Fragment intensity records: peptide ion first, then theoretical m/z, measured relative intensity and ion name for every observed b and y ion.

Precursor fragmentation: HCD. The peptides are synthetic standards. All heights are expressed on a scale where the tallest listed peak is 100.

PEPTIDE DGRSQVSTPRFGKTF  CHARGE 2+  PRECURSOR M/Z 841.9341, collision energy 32
329.157	8	b3
416.189	2	b4
542.778	7	b10++
677.859	3	y12++
708.871	3	b13++
759.395	6	b14++
784.421	100	y14++
831.396	7	b8
852.473	6	y7
953.520	3	y8
1040.552	7	y9
1139.621	3	y10
1354.711	4	y12

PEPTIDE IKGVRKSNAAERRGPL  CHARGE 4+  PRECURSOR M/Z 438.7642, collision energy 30
229.155	1	y2
242.186	1	b2
299.693	5	y5++
435.251	1	y8++
442.277	1	y4
452.260	1	y12+++
485.283	1	y13+++
492.273	1	y9++
504.290	97	y14+++
535.789	1	y10++
540.985	1	b15+++
546.989	100	y15+++
577.836	1	b11++
599.836	2	y11++

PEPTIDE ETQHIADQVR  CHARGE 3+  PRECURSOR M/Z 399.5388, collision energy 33
175.119	88	y1
274.187	45	y2
402.246	88	y3
419.730	17	y7++
496.215	3	b4
517.273	88	y4
588.310	100	y5
701.394	54	y6
838.453	11	y7

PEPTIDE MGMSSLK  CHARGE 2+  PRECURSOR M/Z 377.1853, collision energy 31
147.113	26	y1
189.069	25	b2
260.197	21	y2
283.154	1	y5++
320.110	1	b3
347.229	16	y3
434.261	30	y4
565.301	17	y5
622.323	100	y6

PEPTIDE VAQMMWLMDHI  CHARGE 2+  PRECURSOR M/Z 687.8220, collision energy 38
132.102	13	y1
171.113	42	b2
269.161	100	y2
299.171	68	b3
384.188	56	y3
515.228	52	y4
628.312	44	y5
814.392	44	y6
945.432	32	y7
1076.473	20	y8

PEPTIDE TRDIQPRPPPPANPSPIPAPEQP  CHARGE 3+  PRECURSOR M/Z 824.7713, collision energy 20
116.071	13	y1
244.129	9	y2
258.156	1	b2
434.243	1	b7++
470.225	23	y4
486.267	1	b4
541.262	1	y5
638.314	22	y6
663.867	1	b12++
720.889	5	b13++
812.931	7	b15++
918.000	100	b17++
966.526	1	b18++
1002.045	90	b19++
1032.536	2	y10
1050.565	1	y20++
1050.571	1	b20++
1115.092	16	b21++
1179.122	22	b22++

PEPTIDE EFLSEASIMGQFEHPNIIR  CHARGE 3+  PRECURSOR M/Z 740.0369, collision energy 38
175.119	22	y1
277.118	47	b2
288.203	10	y2
306.695	1	y5++
375.224	5	y6++
390.202	3	b3
401.287	4	y3
513.280	7	y8++
515.330	5	y4
605.820	14	y10++
612.383	100	y5
671.340	18	y11++
727.882	4	y12++
749.442	54	y6
771.398	5	y13++
806.917	2	y14++
878.484	25	y7
914.954	2	y16++
1025.553	33	y8
1153.611	8	y9
1210.633	43	y10
1341.673	24	y11
1454.757	2	y12
1541.789	1	y13

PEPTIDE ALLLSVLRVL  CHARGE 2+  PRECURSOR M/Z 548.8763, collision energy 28
132.102	19	y1
185.128	46	b2
231.170	5	y2
298.213	60	b3
387.271	11	y3
411.297	9	b4
433.795	8	b8++
456.816	5	y8++
483.329	4	b9++
498.329	3	b5
500.355	24	y4
597.397	3	b6
599.424	19	y5
686.456	100	y6
799.540	53	y7
866.582	7	b8
912.624	28	y8
965.651	5	b9